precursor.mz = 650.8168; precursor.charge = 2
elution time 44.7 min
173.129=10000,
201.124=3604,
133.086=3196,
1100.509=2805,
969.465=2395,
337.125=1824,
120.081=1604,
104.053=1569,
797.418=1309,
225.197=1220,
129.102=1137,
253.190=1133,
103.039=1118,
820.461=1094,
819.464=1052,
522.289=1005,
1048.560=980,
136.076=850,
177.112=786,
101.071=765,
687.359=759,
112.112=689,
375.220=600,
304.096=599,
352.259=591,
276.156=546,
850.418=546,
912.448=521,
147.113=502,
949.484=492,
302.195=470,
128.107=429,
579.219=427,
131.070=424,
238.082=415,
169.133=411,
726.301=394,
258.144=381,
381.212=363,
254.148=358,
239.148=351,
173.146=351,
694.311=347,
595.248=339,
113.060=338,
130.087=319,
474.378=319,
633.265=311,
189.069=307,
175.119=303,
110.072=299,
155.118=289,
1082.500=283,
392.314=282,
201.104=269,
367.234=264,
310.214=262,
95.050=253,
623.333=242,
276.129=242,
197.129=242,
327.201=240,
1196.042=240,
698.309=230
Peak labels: none made
Rank 1: unidentified

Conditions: The sample was obtained from Ursus arctos arctos. The sample: material: blood plasma (EDTA); extract: 50K MWCO filter permeate. Protein digestion was performed with trypsin. Data were collected with HCD fragmentation on Q Exactive HF.